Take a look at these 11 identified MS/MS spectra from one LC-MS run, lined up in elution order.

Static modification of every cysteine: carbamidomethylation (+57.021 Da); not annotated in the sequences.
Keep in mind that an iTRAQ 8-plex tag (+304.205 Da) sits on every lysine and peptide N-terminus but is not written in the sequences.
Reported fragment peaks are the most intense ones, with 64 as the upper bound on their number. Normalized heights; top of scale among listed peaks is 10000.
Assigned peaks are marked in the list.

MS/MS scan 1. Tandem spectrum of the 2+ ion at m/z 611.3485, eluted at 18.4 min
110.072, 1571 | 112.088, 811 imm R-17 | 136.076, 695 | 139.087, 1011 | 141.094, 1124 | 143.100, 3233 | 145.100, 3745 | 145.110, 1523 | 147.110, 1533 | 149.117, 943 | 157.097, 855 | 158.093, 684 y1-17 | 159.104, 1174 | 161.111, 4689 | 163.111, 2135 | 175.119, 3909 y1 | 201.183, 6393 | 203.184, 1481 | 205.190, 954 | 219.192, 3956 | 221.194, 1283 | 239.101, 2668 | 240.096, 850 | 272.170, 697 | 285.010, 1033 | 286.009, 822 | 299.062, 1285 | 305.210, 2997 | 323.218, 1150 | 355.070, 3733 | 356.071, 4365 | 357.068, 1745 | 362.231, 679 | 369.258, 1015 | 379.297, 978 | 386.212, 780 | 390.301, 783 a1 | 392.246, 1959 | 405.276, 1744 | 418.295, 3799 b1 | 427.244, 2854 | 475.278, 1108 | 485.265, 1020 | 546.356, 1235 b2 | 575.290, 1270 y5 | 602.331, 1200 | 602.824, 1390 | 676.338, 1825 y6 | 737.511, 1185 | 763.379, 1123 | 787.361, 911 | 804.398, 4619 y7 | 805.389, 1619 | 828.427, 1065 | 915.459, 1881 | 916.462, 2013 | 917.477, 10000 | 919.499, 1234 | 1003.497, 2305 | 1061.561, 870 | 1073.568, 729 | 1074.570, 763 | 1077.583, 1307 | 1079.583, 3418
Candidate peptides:
1) LQTSANQR	0.95
Formula: C43[13C]7H88N17[15N]O17
Monoisotopic mass: 1220.6780 Da
Precursor mass error: +3.6 ppm
Matched intensity: 15%
Cleavages seen: 4 of 7
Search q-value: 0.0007
Precursor neutral mass: 1220.682 Da

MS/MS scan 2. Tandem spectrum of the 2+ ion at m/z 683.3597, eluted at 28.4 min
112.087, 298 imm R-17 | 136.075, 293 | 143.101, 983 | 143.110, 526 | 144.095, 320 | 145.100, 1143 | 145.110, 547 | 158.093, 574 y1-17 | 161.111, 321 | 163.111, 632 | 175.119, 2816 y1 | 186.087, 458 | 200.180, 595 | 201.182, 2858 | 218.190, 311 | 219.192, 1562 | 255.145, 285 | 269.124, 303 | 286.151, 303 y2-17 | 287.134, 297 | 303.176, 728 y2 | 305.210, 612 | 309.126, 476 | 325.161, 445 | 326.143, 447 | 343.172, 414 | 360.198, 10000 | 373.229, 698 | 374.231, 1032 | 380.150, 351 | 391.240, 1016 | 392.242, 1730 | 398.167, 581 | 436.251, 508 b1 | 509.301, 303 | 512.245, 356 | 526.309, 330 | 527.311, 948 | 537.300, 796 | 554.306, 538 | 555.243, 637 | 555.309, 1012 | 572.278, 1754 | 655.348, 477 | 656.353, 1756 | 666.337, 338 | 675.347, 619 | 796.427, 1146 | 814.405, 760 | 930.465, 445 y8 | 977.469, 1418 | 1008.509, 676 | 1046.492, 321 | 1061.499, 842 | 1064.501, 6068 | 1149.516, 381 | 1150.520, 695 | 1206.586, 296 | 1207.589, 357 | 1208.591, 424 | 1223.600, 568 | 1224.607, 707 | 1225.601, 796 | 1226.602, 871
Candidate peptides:
1) MAQLGEEQR	0.90
Formula: C49[13C]7H96N17[15N]O19S
Monoisotopic mass: 1364.7025 Da
Precursor mass error: +1.7 ppm
Matched intensity: 9%
Cleavages seen: 3 of 8
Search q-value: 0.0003
Precursor neutral mass: 1364.705 Da

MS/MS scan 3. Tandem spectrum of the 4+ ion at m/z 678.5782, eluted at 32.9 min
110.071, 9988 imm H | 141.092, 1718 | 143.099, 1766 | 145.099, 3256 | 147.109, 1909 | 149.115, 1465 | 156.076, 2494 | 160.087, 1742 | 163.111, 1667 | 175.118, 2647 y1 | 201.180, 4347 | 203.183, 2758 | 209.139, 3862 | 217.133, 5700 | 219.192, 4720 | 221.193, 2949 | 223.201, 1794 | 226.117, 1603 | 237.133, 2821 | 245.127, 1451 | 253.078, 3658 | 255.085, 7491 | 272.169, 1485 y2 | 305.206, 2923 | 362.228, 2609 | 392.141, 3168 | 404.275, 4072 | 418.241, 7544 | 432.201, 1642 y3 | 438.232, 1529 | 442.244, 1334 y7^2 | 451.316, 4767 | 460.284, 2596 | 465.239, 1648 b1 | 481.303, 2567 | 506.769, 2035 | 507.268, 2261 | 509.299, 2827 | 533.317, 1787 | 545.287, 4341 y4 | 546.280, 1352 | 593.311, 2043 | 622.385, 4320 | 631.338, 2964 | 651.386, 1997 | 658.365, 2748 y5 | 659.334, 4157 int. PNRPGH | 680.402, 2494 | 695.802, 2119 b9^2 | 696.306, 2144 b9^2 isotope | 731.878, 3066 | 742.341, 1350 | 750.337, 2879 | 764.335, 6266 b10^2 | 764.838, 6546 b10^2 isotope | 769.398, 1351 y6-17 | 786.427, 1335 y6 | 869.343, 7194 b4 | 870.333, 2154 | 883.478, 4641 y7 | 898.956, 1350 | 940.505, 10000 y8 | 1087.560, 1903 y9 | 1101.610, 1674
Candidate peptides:
1) CECDPNRPGHPFGPQIICPR	0.99
Formula: C108[13C]7H179N36[15N]O33S3
Monoisotopic mass: 2710.2833 Da
Precursor mass error: +0.1 ppm
Matched intensity: 37%
Cleavages seen: 13 of 19
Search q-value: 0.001
Precursor neutral mass: 2710.284 Da

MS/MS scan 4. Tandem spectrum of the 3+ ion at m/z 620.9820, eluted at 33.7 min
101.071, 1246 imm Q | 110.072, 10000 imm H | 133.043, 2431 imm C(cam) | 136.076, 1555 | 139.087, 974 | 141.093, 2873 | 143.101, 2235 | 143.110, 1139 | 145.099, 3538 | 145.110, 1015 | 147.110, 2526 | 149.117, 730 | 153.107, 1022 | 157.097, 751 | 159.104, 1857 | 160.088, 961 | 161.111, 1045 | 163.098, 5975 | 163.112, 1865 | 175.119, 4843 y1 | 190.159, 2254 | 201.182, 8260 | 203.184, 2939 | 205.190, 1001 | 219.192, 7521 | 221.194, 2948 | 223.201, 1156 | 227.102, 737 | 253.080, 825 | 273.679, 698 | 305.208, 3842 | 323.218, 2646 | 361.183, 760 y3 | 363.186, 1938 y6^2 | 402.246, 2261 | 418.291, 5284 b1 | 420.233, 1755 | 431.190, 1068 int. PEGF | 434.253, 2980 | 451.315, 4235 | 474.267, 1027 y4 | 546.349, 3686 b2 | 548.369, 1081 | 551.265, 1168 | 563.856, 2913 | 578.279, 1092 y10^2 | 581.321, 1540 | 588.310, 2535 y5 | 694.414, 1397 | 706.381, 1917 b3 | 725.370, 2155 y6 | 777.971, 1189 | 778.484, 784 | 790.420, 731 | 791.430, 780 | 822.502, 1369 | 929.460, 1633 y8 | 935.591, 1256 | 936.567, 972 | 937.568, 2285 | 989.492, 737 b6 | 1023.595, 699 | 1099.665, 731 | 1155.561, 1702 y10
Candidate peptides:
1) LQCPEGFHNIADR	0.99
Formula: C73[13C]7H125N24[15N]O24S
Monoisotopic mass: 1859.9255 Da
Precursor mass error: -0.7 ppm
Matched intensity: 32%
Cleavages seen: 10 of 12
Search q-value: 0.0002
Precursor neutral mass: 1859.924 Da

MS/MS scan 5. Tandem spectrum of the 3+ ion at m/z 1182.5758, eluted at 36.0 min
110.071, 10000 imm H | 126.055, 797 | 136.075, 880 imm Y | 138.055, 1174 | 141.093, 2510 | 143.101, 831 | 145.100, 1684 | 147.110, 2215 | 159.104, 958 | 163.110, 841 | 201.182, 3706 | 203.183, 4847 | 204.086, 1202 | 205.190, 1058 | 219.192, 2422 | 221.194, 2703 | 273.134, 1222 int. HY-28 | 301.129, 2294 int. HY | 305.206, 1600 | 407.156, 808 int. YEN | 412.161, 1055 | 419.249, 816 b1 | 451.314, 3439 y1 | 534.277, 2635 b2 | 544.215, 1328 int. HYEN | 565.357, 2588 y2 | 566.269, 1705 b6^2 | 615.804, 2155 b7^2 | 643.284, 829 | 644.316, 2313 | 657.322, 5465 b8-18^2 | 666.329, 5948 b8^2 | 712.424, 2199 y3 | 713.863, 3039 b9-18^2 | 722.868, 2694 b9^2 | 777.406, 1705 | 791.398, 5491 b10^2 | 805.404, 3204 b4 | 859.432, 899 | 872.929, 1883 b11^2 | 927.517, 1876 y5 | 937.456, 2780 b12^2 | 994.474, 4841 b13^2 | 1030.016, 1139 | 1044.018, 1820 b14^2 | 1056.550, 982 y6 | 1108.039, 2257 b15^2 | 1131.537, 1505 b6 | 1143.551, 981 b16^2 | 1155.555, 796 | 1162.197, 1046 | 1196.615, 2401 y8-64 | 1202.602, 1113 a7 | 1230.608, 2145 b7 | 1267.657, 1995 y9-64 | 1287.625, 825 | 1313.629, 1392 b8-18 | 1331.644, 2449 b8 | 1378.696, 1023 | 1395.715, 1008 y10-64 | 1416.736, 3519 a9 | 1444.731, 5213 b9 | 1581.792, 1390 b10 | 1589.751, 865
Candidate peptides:
1) NDRDYYVTIHYENVQAGM[+15.9949]ESQFNK	0.99
Formula: C141[13C]14H233N41[15N]2O50S
Monoisotopic mass: 3544.7143 Da
Precursor mass error: -2.4 ppm
Matched intensity: 71%
Cleavages seen: 19 of 23
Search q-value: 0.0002
Precursor neutral mass: 3544.706 Da

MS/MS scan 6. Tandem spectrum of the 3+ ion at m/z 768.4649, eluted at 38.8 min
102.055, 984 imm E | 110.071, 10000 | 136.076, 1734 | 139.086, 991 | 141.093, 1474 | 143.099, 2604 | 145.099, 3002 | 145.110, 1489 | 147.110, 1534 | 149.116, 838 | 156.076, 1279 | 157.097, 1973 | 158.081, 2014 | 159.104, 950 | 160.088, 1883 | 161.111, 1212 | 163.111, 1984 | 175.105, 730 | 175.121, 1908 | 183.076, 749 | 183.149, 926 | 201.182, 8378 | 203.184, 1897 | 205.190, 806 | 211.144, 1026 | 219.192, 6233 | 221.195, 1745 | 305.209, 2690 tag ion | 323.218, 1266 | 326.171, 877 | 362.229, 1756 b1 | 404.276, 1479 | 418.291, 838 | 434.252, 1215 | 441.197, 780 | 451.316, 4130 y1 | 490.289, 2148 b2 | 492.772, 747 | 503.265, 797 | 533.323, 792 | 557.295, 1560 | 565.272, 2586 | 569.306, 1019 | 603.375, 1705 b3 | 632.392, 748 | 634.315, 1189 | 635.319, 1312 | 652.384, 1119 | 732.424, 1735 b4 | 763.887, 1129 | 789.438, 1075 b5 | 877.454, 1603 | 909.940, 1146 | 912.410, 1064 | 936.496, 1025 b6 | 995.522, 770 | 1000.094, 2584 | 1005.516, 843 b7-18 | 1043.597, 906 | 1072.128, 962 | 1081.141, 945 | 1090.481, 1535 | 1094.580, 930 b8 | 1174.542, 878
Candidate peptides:
1) GQLEGFSAVNLKK	0.90
Formula: C83[13C]21H175N26[15N]3O28
Monoisotopic mass: 2302.3777 Da
Precursor mass error: -2.1 ppm
Matched intensity: 17%
Cleavages seen: 8 of 12
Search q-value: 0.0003
Precursor neutral mass: 2302.373 Da

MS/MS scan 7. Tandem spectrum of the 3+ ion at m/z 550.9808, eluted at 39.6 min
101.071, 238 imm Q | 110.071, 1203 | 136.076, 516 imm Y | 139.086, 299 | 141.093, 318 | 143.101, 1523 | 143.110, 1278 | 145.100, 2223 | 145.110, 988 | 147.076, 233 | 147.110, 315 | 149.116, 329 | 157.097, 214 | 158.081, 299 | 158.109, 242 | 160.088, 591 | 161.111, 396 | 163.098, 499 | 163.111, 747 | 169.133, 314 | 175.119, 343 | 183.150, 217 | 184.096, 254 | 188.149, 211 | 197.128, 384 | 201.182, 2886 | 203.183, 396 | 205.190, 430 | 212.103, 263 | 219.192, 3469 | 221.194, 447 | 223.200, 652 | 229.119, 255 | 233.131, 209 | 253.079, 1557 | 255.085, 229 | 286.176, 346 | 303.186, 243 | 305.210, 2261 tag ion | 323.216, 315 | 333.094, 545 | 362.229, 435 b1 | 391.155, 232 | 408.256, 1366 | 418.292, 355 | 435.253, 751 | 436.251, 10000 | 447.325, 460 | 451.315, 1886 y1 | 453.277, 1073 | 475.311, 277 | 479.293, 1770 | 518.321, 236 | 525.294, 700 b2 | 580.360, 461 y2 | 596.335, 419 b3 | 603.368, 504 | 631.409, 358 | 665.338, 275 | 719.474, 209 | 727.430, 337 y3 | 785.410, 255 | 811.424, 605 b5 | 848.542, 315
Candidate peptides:
1) GYASQLFEK	0.90
Formula: C62[13C]14H119N17[15N]2O21
Monoisotopic mass: 1649.9238 Da
Precursor mass error: -2.0 ppm
Matched intensity: 15%
Cleavages seen: 7 of 8
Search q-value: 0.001
Precursor neutral mass: 1649.921 Da

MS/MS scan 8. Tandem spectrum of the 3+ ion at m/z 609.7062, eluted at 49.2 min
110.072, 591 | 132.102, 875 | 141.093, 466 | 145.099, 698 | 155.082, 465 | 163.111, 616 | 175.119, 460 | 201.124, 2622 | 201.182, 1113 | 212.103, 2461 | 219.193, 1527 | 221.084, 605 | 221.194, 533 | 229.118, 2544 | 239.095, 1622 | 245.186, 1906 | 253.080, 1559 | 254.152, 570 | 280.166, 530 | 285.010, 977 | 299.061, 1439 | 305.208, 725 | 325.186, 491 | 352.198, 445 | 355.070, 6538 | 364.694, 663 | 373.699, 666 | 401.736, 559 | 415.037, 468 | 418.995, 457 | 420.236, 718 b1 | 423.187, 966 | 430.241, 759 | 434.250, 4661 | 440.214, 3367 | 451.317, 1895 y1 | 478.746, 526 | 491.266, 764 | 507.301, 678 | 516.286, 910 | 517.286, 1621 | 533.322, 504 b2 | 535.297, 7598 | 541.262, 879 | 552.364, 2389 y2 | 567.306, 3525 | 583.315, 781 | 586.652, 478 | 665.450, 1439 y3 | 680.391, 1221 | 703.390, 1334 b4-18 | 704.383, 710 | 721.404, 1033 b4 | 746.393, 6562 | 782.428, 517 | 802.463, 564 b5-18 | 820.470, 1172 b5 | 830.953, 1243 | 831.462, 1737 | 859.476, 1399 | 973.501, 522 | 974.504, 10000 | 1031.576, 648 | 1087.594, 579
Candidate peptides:
1) DLSTVQTLLTK	0.90
Formula: C67[13C]14H143N19[15N]2O25
Monoisotopic mass: 1826.0974 Da
Precursor mass error: -0.4 ppm
Matched intensity: 11%
Cleavages seen: 7 of 10
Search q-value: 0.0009
Precursor neutral mass: 1826.097 Da

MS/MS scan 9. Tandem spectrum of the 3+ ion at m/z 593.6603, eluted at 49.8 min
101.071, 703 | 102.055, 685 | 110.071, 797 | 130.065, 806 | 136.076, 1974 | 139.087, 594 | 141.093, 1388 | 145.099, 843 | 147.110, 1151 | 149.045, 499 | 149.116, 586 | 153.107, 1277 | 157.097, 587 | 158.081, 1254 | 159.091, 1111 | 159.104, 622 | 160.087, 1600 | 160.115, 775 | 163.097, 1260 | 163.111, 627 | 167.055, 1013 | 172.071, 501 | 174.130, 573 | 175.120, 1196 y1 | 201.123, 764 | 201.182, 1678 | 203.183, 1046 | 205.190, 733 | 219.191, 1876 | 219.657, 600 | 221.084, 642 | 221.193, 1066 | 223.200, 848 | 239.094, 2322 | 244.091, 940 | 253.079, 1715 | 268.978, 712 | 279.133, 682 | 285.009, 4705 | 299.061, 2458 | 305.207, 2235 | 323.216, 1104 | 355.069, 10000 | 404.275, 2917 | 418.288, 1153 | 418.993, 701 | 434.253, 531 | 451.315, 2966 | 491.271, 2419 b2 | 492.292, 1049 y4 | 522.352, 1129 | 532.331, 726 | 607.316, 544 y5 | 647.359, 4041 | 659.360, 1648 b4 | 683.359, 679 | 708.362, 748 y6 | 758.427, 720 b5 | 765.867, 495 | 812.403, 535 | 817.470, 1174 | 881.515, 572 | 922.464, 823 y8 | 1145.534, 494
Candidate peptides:
1) ADPAVVDVTDAFVR	0.90
Formula: C72[13C]7H127N20[15N]O25
Monoisotopic mass: 1777.9517 Da
Precursor mass error: +4.1 ppm
Matched intensity: 11%
Cleavages seen: 8 of 13
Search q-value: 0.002
Precursor neutral mass: 1777.959 Da

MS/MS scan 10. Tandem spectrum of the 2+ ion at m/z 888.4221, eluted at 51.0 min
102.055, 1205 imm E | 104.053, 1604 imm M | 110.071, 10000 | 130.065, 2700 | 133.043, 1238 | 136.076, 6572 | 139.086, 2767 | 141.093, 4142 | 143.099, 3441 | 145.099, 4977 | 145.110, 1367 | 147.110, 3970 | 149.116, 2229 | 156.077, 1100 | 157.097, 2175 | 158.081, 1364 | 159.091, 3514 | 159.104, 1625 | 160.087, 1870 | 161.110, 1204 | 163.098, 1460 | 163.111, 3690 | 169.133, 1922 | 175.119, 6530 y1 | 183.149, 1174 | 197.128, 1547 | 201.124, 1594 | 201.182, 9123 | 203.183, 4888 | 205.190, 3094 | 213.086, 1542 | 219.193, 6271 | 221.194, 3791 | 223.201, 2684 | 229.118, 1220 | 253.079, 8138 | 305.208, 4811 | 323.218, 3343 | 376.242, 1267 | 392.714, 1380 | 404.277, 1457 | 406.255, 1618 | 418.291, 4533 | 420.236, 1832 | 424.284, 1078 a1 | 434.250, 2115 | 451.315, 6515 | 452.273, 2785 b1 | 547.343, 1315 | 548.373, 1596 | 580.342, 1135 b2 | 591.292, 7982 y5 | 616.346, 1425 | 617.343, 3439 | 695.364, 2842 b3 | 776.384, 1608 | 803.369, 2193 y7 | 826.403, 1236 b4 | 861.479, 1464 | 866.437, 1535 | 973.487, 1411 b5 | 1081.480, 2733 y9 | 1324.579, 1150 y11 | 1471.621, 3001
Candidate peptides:
1) FQDMFPDGEMVR	0.99
Formula: C71[13C]7H118N19[15N]O23S2
Monoisotopic mass: 1774.8325 Da
Precursor mass error: -1.6 ppm
Matched intensity: 18%
Cleavages seen: 7 of 11
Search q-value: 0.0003
Precursor neutral mass: 1774.830 Da

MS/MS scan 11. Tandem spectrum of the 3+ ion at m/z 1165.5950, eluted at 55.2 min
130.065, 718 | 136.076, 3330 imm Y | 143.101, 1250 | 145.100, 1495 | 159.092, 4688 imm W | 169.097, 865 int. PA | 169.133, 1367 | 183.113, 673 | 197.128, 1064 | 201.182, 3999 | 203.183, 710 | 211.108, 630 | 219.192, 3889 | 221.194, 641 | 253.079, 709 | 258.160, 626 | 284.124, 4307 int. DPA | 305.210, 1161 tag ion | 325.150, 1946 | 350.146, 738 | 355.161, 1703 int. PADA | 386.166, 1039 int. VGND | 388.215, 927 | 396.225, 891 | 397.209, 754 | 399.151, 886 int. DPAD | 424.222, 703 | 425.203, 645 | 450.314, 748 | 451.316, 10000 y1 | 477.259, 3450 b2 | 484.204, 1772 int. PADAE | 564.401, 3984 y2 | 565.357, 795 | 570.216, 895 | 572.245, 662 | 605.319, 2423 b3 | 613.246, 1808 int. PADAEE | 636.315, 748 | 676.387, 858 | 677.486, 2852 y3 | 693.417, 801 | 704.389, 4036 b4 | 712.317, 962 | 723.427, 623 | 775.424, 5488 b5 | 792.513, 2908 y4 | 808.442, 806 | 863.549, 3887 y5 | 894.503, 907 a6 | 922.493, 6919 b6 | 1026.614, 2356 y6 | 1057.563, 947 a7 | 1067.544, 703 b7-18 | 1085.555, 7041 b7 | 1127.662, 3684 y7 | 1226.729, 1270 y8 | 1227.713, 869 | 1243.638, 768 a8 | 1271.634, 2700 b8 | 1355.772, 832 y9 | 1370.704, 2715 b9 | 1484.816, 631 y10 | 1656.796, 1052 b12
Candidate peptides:
1) GDQVAFYWVGNDPADAEEVTYADLLK	0.99
Formula: C145[13C]14H236N36[15N]2O50
Monoisotopic mass: 3493.7503 Da
Precursor mass error: +3.7 ppm
Matched intensity: 74%
Cleavages seen: 19 of 25
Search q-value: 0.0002
Precursor neutral mass: 3493.763 Da

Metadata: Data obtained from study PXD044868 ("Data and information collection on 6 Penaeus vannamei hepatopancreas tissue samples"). The analysed material came from Penaeus vannamei. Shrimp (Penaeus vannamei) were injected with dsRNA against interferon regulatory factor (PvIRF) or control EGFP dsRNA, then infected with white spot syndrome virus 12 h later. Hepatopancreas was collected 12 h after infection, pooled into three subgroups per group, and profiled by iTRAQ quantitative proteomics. Conditions of this sample: material: hepatopancreas; treatment: white spot syndrome virus infection; time: 12 h post infection. The digesting enzyme was trypsin. Data acquired on Q Exactive HF.